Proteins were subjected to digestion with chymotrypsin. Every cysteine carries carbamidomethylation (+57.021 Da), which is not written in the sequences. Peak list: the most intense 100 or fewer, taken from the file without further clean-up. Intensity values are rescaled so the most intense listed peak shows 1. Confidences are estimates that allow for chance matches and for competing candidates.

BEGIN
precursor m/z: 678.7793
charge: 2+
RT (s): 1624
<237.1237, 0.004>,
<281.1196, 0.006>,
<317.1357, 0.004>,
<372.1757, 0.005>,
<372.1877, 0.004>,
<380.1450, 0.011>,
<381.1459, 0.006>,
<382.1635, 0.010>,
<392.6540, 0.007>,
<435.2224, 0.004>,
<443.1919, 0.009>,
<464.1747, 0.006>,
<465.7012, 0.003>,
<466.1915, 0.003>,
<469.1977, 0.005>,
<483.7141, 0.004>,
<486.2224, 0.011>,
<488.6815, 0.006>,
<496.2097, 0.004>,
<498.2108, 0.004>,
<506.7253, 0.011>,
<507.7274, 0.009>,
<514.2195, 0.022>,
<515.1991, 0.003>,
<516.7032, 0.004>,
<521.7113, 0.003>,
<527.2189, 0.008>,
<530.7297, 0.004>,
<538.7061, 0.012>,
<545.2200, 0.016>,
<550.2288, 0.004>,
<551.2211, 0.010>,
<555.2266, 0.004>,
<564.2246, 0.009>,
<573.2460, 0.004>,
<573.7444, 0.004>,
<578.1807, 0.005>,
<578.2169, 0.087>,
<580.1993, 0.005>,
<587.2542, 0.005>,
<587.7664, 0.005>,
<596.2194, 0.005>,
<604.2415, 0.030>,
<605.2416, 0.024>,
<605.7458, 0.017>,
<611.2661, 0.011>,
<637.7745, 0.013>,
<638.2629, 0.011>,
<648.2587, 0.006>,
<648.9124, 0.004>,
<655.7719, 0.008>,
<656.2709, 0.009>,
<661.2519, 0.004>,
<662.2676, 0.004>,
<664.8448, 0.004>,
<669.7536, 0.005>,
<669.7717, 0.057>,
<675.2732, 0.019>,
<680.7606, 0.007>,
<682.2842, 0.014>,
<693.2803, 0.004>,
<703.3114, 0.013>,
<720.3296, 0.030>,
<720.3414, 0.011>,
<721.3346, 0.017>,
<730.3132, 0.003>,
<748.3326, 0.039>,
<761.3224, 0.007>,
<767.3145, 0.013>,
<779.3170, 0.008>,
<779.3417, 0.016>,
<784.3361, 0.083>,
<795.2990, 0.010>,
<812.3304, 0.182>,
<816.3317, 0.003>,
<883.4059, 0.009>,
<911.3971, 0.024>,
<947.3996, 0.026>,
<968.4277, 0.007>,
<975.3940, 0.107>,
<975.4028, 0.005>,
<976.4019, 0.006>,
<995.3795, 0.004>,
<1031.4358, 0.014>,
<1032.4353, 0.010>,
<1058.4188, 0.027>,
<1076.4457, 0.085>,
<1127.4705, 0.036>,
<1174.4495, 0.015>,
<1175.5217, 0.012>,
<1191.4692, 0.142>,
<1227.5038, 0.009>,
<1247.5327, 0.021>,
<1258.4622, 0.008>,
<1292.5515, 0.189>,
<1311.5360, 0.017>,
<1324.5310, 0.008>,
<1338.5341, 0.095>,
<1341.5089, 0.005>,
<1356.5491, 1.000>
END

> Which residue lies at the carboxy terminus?
Phenylalanine [F].

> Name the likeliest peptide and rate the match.
RCM[Oxidation]NPHYTDF, 0.99

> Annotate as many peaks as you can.
1356.5491 (prec), 812.3304 (b6), 1191.4692 (b9), 975.3940 (b7), 578.2169 (b4), 1076.4457 (b8), 784.3361 (a6), 669.7717 (prec-H2O²⁺), 748.3326 (b6-CH4SO), 1127.4705 (b9-CH4SO), 1058.4188 (b8-H2O), 947.3996 (a7), 911.3971 (b7-CH4SO), 514.2195 (b4-CH4SO), 675.2732 (b5), 545.2200 (y4), 779.3417 (y6), 1174.4495 (b9-NH3), 682.2842 (y5), 380.1450 (int(YTD)), 382.1635 (y3), 795.2990 (b6-NH3), 527.2189 (y4-H2O), 761.3224 (y6-H2O), 976.4019 (b7 iso1), 464.1747 (b3), 381.1459 (int(YTD) iso1), 317.1357 (b2)

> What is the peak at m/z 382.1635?
m/z 382.1635: y3, the last 3 residues (TDF), charge 1+.

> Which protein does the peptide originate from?
Shaggy-related protein kinase eta (ASK7, Q39011), residues 266 to 275; the same sequence is also encoded elsewhere (other genes: 2).

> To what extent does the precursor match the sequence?
m/z calculated: 678.7766. Resulting error: +3.9 ppm.

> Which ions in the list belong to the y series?
y3, y4, y5 and y6.